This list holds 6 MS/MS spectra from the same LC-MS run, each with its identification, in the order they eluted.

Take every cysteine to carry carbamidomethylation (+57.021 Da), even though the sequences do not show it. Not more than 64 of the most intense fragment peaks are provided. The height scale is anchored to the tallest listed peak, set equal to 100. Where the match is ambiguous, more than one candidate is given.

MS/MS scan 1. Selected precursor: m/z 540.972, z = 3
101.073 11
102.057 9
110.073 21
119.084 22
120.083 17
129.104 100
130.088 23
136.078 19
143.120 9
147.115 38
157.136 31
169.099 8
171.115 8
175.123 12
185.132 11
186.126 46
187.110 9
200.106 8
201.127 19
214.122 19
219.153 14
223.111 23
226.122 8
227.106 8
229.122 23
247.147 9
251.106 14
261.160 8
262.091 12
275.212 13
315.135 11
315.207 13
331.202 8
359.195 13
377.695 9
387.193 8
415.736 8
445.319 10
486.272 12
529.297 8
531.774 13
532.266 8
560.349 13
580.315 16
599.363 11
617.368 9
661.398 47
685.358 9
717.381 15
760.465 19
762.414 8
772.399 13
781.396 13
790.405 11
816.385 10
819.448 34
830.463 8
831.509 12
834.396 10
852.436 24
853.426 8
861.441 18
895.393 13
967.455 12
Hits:
- KVSVDSSSAVTDAVKK (0.99)
Formula: C68H121N19O26
Calculated mass: 1619.8730 Da
Protein: Serine protease (CNY62_05420, A0A1D2LMJ5)
Organism: Brochothrix thermosphacta
Fragment ions:
y1-H2O 129.10
y1-NH3 130.09
y1 147.12
y2 275.21
b3 315.21
y6++ 331.20
int(SAVT) 359.20
b8-NH3++ 387.19
y4 445.32
y5 560.35
y6 661.40
b7-H2O 685.36
y7 760.47
a8 762.41
b8-H2O 772.40
b8 790.41
y8 831.51
b9 861.44
Another precursor seems to contribute: LDAGSGFQGTK, 2+, precursor 540.78. Ions: b2 229.12, y5 580.32, y8 781.40, y9 852.44, y10 967.46

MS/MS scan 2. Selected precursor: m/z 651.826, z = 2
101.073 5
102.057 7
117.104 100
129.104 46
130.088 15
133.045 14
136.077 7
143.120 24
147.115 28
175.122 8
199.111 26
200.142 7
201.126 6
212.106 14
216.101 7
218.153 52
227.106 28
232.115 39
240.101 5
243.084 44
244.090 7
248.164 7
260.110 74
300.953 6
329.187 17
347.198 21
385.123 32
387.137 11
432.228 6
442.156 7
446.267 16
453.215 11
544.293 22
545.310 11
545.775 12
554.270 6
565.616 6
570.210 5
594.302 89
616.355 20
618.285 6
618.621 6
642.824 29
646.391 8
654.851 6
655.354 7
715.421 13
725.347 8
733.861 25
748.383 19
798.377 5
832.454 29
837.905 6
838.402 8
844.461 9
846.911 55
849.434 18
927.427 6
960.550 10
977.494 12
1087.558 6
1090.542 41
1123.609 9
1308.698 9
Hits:
- QSNEEVALQER (0.90)
Formula: C52H87N17O22
Calculated mass: 1301.6212 Da
Fragment ions:
a1 101.07
imm(E) 102.06
y1 175.12
b2 216.10
y3 432.23
b4-NH3 442.16
y4 545.31
y5 616.36
precursor-H2O++ 642.82
y6 715.42
y7 844.46
y9 1087.56
Another precursor seems to contribute: VCPECGQYKGETVVEAK, 3+, precursor 651.98. Ions: y1 147.12, y2 218.15, b2 260.11, y3 347.20, y4 446.27, y6 646.39, y8 832.45, y9 960.55, y10 1123.61, y12 1308.70

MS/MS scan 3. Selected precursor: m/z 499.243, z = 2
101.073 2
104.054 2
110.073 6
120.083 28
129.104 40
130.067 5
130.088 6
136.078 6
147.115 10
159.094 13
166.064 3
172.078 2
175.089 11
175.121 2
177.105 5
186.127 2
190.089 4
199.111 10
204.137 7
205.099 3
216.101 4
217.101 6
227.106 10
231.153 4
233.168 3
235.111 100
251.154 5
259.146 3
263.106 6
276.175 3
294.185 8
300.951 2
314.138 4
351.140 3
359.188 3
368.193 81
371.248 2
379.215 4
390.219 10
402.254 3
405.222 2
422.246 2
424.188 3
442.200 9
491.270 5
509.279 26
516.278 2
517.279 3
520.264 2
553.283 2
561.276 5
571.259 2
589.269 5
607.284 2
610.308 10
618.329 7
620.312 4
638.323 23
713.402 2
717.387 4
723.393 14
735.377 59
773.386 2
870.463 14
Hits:
- DFPESQFK (0.99)
Formula: C46H64N10O15
Calculated mass: 996.4553 Da
Fragment ions:
imm(Q) 101.07
imm(F) 120.08
y1-H2O 129.10
y1-NH3 130.09
y1 147.12
int(PE-CO) 199.11
int(SQ) 216.10
int(PE) 227.11
a2 235.11
b2 263.11
y2 294.19
int(PES) 314.14
y6-H2O++ 359.19
y6++ 368.19
y3-NH3 405.22
y3 422.25
int(PESQ) 442.20
y4-H2O 491.27
y4 509.28
int(PESQF) 589.27
y5-H2O 620.31
y5 638.32
y6 735.38
Another precursor seems to contribute: KFIGYWGK, 2+, precursor 499.78. Ions: y2 204.14, b2 276.18, y3 390.22, y4 553.28, y5 610.31, y6 723.39, y7 870.46

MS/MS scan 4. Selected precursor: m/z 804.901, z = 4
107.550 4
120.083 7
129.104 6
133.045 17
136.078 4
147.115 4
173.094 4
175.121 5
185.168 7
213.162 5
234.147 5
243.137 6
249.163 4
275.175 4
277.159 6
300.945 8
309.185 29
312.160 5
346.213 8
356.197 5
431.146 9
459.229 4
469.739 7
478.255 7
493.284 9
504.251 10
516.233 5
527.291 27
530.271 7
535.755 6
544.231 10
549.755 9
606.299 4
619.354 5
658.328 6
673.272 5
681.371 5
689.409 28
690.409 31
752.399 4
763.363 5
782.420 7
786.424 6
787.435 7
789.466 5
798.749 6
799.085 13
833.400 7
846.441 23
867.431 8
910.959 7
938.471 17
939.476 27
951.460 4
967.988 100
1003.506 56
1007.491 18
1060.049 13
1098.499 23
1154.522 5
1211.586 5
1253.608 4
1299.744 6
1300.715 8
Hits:
- IVSHSVEDACLAGGEGCLSVDRDVPGYVVR (0.90)
Formula: C135H218N40O47S2
Calculated mass: 3215.5339 Da
Protein: Peptide deformylase (defB, A0A1D2K9P2)
Organism: Brochothrix thermosphacta
Fragment ions:
imm(C(cam)) 133.05
imm(Y) 136.08
y1 175.12
a2 185.17
b2 213.16
int(DVP) 312.16
b9++ 469.74
b10++ 549.76
b11++ 606.30
y12++ 681.37
y6 690.41
b7 752.40
b15++ 763.36
y7 789.47
y15++ 846.44
b8 867.43
y16++ 910.96
b9 938.47
y17++ 939.48
y18++ 967.99
y19++ 1003.51
y20++ 1060.05
b10 1098.50
b11 1211.59

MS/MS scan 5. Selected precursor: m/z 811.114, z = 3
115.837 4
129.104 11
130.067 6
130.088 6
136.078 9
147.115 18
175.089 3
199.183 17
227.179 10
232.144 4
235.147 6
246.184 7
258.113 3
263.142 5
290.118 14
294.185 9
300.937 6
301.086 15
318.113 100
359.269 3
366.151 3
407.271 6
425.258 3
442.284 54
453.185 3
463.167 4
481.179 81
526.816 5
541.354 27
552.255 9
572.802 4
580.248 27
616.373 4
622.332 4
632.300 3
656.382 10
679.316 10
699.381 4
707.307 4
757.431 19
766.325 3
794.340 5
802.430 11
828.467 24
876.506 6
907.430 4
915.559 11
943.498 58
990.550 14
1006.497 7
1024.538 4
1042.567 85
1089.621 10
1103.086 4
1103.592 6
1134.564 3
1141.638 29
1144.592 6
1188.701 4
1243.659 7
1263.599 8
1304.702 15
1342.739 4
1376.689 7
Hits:
- ILDDTTEKVEVVVNNNQILFK (0.90)
Formula: C108H179N27O36
Calculated mass: 2430.3006 Da
Fragment ions:
y1-H2O 129.10
y1-NH3 130.09
y1 147.12
a2 199.18
b2 227.18
y2 294.19
y3 407.27
b10++ 572.80
b11++ 622.33
y7 876.51
y8 990.55
y9 1089.62
y19++ 1103.09
y19++ isotope 1103.59
b10 1144.59
y10 1188.70
b11 1243.66
b12 1342.74

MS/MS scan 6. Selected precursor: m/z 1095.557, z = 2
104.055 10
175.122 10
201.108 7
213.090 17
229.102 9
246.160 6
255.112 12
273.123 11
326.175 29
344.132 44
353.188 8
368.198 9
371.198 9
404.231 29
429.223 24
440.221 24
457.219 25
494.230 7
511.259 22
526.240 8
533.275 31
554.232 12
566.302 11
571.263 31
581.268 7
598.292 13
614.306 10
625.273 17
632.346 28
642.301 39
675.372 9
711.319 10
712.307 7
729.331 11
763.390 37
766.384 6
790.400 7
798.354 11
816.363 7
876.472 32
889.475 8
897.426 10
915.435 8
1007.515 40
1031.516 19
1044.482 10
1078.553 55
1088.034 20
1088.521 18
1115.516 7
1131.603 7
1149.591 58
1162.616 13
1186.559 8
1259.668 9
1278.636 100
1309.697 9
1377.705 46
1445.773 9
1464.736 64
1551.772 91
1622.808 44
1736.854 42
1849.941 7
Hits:
- NGTLTEESVQEIVDHFIMK (0.90)
Formula: C95H152N24O33S
Calculated mass: 2189.0674 Da
Fragment ions:
imm(M) 104.06
b3-H2O 255.11
b3 273.12
b4-H2O 368.20
y9++ 566.30
b6-H2O 598.29
y5 675.37
y6 790.40
y7 889.48
y9 1131.60
y10 1259.67
y12 1445.77

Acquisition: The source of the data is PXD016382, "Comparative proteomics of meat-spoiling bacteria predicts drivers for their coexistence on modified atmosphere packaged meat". Recorded for this sample: material: bacterial cells; medium: meat simulation medium; time: exponential growth phase. Proteins were cut into peptides with trypsin. How were the spectra acquired? On Q Exactive HF-X, using HCD.